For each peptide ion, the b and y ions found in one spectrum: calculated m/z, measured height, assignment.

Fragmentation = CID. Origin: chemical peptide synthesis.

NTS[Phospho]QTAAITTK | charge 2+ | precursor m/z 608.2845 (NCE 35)
216.098[11] [b(2)]
248.160[7] [y(2)]
267.168[9] [y(5)++]
349.208[100] [y(3)]
353.211[1] [y(7)++]
383.096[7] [b(3)]
462.292[35] [y(4)]
500.739[8] [y(9)++]
511.155[5] [b(4)]
533.329[46] [y(5)]
551.263[85] [y(10)++]
612.203[1] [b(5)]
683.240[3] [b(6)]
705.414[29] [y(7)]
754.277[7] [b(7)]
833.473[21] [y(8)]
867.361[15] [b(8)]
968.408[3] [b(9)]
1000.471[30] [y(9)]
1069.456[5] [b(10)]

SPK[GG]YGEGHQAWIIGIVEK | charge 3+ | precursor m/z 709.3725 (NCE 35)
244.658[7] [y(4)++]
273.168[4] [y(5)++]
276.155[17] [y(2)]
295.650[7] [b(4)++]
324.161[1] [b(5)++]
329.710[4] [y(6)++]
375.224[22] [y(3)]
386.252[4] [y(7)++]
417.193[6] [b(7)++]
427.230[47] [b(3)]
479.292[8] [y(8)++]
485.723[17] [b(8)++]
488.308[10] [y(4)]
545.329[58] [y(5)]
549.752[69] [b(9)++]
578.840[11] [y(10)++]
585.270[62] [b(10)++]
590.293[31] [b(4)]
647.315[24] [b(5)]
658.413[100] [y(6)]
675.880[61] [y(12)++]
678.310[82] [b(11)++]
734.852[56] [b(12)++]
740.401[17] [y(13)++]
768.912[53] [y(14)++]
771.497[81] [y(7)]
776.357[29] [b(6)]
791.394[40] [b(13)++]
819.905[29] [b(14)++]
833.379[12] [b(7)]
850.444[87] [y(15)++]
876.447[40] [b(15)++]
925.981[15] [b(16)++]
957.577[100] [y(8)]
970.438[22] [b(8)]
971.513[65] [y(16)++]
990.502[19] [b(17)++]
1020.039[4] [y(17)++]
1028.614[68] [y(9)]
1098.496[4] [b(9)]
1156.672[26] [y(10)]
1169.533[3] [b(10)]
1350.753[1] [y(12)]

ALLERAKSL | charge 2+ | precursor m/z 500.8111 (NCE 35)
185.128[29] [b(2)]
219.134[32] [y(2)]
298.213[7] [b(3)]
347.229[6] [y(3)]
352.208[3] [y(6)++]
391.748[19] [b(7)++]
408.751[82] [y(7)++]
418.266[7] [y(4)]
427.255[5] [b(4)]
435.264[92] [b(8)++]
465.293[24] [y(8)++]
574.367[17] [y(5)]
583.356[8] [b(5)]
654.393[15] [b(6)]
703.410[40] [y(6)]
782.488[100] [b(7)]
816.494[65] [y(7)]
869.520[2] [b(8)]

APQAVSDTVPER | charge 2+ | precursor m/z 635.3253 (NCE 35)
297.156[9] [b(3)]
368.193[20] [b(4)]
401.214[76] [y(3)]
402.198[10] [y(7)++]
451.733[2] [y(8)++]
467.261[35] [b(5)]
500.283[12] [y(4)]
551.280[8] [y(10)++]
554.293[8] [b(6)]
599.807[38] [y(11)++]
601.330[19] [y(5)]
669.320[10] [b(7)]
716.357[21] [y(6)]
770.368[7] [b(8)]
803.389[100] [y(7)]
869.436[30] [b(9)]
902.458[35] [y(8)]
973.495[29] [y(9)]
1095.532[2] [b(11)]
1101.553[11] [y(10)]

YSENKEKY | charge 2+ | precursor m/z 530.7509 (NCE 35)
182.081[11] [y(1)]
251.103[13] [b(2)]
284.160[1] [y(4)++]
310.176[3] [y(2)]
311.645[3] [b(5)++]
341.182[3] [y(5)++]
376.167[1] [b(6)++]
380.145[3] [b(3)]
405.703[6] [y(6)++]
440.214[100] [b(7)++]
449.219[91] [y(7)++]
494.188[11] [b(4)]
567.314[4] [y(4)]
622.283[11] [b(5)]
681.357[18] [y(5)]
751.326[20] [b(6)]
810.399[26] [y(6)]
879.421[27] [b(7)]
897.431[25] [y(7)]

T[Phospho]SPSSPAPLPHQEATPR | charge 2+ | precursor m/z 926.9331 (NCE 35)
272.172[3] [y(2)]
373.219[5] [y(3)]
444.257[20] [y(4)]
453.138[2] [b(4)]
573.299[14] [y(5)]
608.825[2] [y(11)++]
637.223[4] [b(6)]
640.787[1] [b(12)++]
657.352[44] [y(12)++]
701.358[29] [y(6)]
705.308[2] [b(13)++]
708.260[1] [b(7)]
740.827[1] [b(14)++]
744.384[7] [y(14)++]
792.910[100] [y(15)++]
836.426[82] [y(16)++]
838.417[8] [y(7)]
918.397[47] [b(9)]
935.469[63] [y(8)]
1145.606[30] [y(10)]
1152.509[2] [b(11)]
1280.567[2] [b(12)]
1313.696[22] [y(12)]
1400.728[7] [y(13)]
1409.610[5] [b(13)]
1487.760[13] [y(14)]
1581.694[7] [b(15)]

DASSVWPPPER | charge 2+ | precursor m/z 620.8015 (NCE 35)
361.135[4] [b(4)]
391.203[1] [y(6)++]
401.214[1] [y(3)]
460.204[20] [b(5)]
498.267[8] [y(4)]
527.769[3] [y(9)++]
563.288[2] [y(10)++]
595.320[100] [y(5)]
646.283[45] [b(6)]
743.336[6] [b(7)]
781.399[58] [y(6)]
880.468[3] [y(7)]
967.500[2] [y(8)]

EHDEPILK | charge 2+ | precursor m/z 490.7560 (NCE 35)
147.113[6] [y(1)]
235.670[1] [y(4)++]
260.197[16] [y(2)]
267.109[27] [b(2)]
304.619[11] [b(5)++]
361.161[2] [b(6)++]
373.281[3] [y(3)]
382.136[12] [b(3)]
417.703[3] [b(7)++]
426.235[48] [y(7)++]
470.334[60] [y(4)]
511.178[8] [b(4)]
599.376[26] [y(5)]
608.231[9] [b(5)]
714.403[100] [y(6)]
721.315[9] [b(6)]
834.399[14] [b(7)]
851.462[1] [y(7)]